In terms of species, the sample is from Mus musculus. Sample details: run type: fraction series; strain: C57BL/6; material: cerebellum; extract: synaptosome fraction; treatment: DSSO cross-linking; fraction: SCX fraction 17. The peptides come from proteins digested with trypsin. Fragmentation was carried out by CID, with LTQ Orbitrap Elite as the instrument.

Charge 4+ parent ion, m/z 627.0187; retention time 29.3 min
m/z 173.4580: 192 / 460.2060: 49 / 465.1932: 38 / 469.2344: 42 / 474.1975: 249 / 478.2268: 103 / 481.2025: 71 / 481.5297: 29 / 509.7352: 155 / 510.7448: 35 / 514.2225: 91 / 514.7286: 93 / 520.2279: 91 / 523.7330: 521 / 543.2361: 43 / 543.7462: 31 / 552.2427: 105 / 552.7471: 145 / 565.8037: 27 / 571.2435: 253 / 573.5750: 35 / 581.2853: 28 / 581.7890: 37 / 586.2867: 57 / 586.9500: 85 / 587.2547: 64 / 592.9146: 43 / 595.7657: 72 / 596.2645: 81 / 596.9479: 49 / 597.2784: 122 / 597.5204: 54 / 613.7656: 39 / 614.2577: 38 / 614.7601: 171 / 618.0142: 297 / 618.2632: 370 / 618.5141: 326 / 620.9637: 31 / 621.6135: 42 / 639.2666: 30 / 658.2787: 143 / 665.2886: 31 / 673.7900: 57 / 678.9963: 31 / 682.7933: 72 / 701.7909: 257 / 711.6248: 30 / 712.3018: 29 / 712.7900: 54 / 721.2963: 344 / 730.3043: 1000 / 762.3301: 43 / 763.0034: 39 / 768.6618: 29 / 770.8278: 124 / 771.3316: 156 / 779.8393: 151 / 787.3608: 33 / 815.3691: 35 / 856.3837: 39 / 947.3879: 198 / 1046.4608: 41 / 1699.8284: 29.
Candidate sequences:
- DSLREEGC(cam)VGSSSPQNTDHNC(cam)R 90%
Elemental formula: C95H153N35O41S2; Calculated mass: 2504.0405 Da; Mass error: +2.1 ppm; Cleavages seen: 7 of 21; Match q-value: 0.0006; Protein match: Potassium voltage-gated channel subfamily B member 2 (Kcnb2, A6H8H5); Residues: 839-860; Residues the ladder does not order: D1-G7, P14-R22
What each peak is:
m/z 173.4580: 192 = ? / 460.2060: 49 = ? / 465.1932: 38 = b8-H2O 2+ / 469.2344: 42 = ? / 474.1975: 249 = b8 2+ / 478.2268: 103 = ? / 481.2025: 71 = ? / 481.5297: 29 = ? / 509.7352: 155 = ? / 510.7448: 35 = ? / 514.2225: 91 = ? / 514.7286: 93 = b9-H2O 2+ / 520.2279: 91 = y14 3+ / 523.7330: 521 = b9 2+ / 543.2361: 43 = b10-H2O 2+ / 543.7462: 31 = ? / 552.2427: 105 = b10 2+ / 552.7471: 145 = ? / 565.8037: 27 = ? / 571.2435: 253 = y9 2+ / 573.5750: 35 = y15 3+ / 581.2853: 28 = ? / 581.7890: 37 = ? / 586.2867: 57 = ? / 586.9500: 85 = ? / 587.2547: 64 = b11-NH3 2+ / 592.9146: 43 = ? / 595.7657: 72 = b11 2+ / 596.2645: 81 = b11 2+ iso1 / 596.9479: 49 = ? / 597.2784: 122 = ? / 597.5204: 54 = ? / 613.7656: 39 = ? / 614.2577: 38 = ? / 614.7601: 171 = y10 2+ / 618.0142: 297 = ? / 618.2632: 370 = ? / 618.5141: 326 = ? / 620.9637: 31 = ? / 621.6135: 42 = ? / 639.2666: 30 = b12 2+ / 658.2787: 143 = y11 2+ / 665.2886: 31 = ? / 673.7900: 57 = b13-H2O 2+ / 678.9963: 31 = ? / 682.7933: 72 = b13 2+ / 701.7909: 257 = y12 2+ / 711.6248: 30 = ? / 712.3018: 29 = ? / 712.7900: 54 = ? / 721.2963: 344 = y13-H2O 2+ / 730.3043: 1000 = y13 2+ / 762.3301: 43 = ? / 763.0034: 39 = ? / 768.6618: 29 = ? / 770.8278: 124 = y14-H2O 2+ / 771.3316: 156 = y14-NH3 2+ / 779.8393: 151 = y14 2+ / 787.3608: 33 = b7 / 815.3691: 35 = ? / 856.3837: 39 = ? / 947.3879: 198 = b8 / 1046.4608: 41 = b9 / 1699.8284: 29 = ?.